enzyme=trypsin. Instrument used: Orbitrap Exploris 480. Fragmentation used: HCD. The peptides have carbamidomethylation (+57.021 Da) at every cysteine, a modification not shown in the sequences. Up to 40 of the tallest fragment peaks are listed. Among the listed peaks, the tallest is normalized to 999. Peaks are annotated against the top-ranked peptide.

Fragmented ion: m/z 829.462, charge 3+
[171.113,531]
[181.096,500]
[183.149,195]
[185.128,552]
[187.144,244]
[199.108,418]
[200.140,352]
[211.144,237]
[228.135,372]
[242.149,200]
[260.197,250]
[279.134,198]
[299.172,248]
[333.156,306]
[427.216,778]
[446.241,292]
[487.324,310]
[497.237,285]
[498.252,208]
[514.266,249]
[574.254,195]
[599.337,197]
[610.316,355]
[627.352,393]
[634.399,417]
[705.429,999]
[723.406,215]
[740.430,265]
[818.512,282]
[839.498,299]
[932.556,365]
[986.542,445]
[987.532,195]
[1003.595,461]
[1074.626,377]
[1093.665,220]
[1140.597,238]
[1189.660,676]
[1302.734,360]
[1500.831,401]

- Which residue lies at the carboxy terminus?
  K, lysine.

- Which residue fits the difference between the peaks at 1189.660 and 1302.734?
  With a residue mass of 113.084, leucine or isoleucine (L/I) matches the gap of 113.074.

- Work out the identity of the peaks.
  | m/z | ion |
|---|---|
| 705.43 | y6 |
| 427.22 | internal PTLD |
| 1189.66 | y11 |
| 185.13 | b2 |
| 171.11 | internal PT-CO |
| 181.10 | internal PT-H2O |
| 1003.60 | y9 |
| 986.54 | b10 |
| 199.11 | internal PT |
| 634.40 | y5 |
| 1500.83 | y14 |
| 627.35 | b7 |
| 1074.63 | y10 |
| 228.14 | internal NL |
| 932.56 | y8 |
| 1302.73 | y12 |
| 610.32 | b7-NH3 |
| 200.14 | internal NL-CO |
| 487.32 | y4 |
| 333.16 | internal AFN |
| 839.50 | b9 |
| 446.24 | internal NIAF |
| 497.24 | b6-NH3 |
| 818.51 | y7 |
| 740.43 | b8 |
| 260.20 | y2 |
| 514.27 | b6 |
| 299.17 | internal ANL |
| 187.14 | y3++ |
| 723.41 | b8-NH3 |
| 498.25 | internal PTLDA |
| 242.15 | b3 |

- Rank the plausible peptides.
  LAGSANLLVM[Oxidation]PTLDAANIAFNLLK
Probability: 0.99

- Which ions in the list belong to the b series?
  b2, b3, b6, b7, b8, b9 and b10.

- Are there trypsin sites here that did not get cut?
  No, none.

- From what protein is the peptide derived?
  NADP-dependent fused malic enzyme oxidoreductase phosphotransacetylase (maeB, Q1LQ12), residues 703 to 726.